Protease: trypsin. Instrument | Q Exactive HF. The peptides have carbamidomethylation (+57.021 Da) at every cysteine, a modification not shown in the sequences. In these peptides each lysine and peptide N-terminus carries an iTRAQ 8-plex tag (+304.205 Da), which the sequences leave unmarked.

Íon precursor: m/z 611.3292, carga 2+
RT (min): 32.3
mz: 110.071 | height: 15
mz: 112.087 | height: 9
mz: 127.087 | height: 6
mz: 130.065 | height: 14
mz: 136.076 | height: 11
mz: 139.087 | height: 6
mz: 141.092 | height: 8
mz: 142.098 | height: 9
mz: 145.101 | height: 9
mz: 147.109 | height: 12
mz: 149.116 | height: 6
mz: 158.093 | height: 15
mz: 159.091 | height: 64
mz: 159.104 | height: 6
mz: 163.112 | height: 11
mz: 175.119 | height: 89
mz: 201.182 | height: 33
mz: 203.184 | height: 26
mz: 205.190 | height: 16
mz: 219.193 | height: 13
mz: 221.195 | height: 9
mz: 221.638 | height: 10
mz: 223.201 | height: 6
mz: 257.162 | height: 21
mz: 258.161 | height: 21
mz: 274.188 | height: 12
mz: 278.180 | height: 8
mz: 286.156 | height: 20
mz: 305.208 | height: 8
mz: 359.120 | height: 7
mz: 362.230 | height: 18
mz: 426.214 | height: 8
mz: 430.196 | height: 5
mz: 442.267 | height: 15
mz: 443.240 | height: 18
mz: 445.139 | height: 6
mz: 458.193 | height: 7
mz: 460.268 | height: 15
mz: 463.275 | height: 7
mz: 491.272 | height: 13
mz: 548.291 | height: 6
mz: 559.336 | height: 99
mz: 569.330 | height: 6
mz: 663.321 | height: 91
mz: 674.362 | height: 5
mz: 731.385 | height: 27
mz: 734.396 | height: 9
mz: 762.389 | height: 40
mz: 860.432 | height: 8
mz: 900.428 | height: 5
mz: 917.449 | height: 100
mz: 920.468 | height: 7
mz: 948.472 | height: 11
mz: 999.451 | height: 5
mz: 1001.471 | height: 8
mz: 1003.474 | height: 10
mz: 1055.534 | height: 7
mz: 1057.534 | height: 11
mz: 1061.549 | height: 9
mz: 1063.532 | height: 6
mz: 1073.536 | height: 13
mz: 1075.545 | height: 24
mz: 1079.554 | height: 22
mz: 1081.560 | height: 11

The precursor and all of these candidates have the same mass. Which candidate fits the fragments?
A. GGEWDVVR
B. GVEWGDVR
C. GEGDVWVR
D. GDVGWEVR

Option C: GEGDVWVR. Matching the b and y ions to the spectrum gives 7 for A, 5 for B, 13 for C and 5 for D.

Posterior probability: 0.99
Identified fragments:
175.119 → y1
274.188 → y2
460.268 → y3
559.336 → y4
674.362 → y5
731.385 → y6
860.432 → y7
362.230 → b1
491.272 → b2
548.291 → b3
663.321 → b4
762.389 → b5
948.472 → b6
158.093 → y1-NH3
257.162 → y2-NH3
443.240 → y3-NH3
463.275 → a2
734.396 → a5
258.161 → internal VW-CO
286.156 → internal VW
112.087 → imm. R-NH3
159.091 → imm. W